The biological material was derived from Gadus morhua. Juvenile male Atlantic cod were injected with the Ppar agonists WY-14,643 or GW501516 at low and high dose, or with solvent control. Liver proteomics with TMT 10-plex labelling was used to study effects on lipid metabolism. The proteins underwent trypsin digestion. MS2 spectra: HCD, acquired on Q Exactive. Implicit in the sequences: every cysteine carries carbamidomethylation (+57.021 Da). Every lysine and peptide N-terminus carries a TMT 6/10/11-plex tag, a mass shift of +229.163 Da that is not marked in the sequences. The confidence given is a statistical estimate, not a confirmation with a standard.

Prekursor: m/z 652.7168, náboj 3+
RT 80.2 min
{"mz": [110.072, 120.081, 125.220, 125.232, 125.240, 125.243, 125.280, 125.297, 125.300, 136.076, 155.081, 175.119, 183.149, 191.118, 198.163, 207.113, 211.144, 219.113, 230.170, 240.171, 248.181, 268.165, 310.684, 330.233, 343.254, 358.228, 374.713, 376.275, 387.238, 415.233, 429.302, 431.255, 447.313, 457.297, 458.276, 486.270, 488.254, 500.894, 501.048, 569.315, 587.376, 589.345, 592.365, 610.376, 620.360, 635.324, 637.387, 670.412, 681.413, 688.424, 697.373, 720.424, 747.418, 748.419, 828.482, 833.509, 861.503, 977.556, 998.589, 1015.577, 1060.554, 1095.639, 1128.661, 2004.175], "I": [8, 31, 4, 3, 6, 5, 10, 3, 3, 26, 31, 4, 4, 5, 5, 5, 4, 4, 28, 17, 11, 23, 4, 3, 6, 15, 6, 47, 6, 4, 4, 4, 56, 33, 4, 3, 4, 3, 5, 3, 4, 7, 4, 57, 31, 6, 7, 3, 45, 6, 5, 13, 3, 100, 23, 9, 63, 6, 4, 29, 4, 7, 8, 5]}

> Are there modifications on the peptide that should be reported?
No reportable modification.

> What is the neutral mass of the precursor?
Computed: 1955.129 Da. Method: (m/z − 1.00728) × 3.

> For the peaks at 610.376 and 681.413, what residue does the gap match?
The match is alanine (A): gap 71.037, residue mass 71.037.

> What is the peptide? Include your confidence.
{"QVYQLPGLFAYAK": "confident, 99%"}

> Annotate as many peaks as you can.
120.081 is F immonium, 136.076 is Y immonium, 155.081 is int(PG), 183.149 is int(LP-CO), 191.118 is int(FA-CO), 211.144 is int(LP), 219.113 is int(FA), 230.170 is tag ion, 268.165 is int(LPG), 330.233 is a1+, 358.228 is b1+, 376.275 is y1+, 415.233 is int(PGLF), 429.302 is a2+, 447.313 is y2+, 457.297 is b2+, 486.270 is int(PGLFA), 592.365 is a3+, 610.376 is y3+, 620.360 is b3+, 681.413 is y4+, 720.424 is a4+, 748.419 is b4+, 828.482 is y5+, 833.509 is a5+, 861.503 is b5+, 998.589 is y7+, 1015.577 is b7+, 1095.639 is y8+, 1128.661 is b8+

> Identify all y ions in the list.
y1, y2, y3, y4, y5, y7 and y8.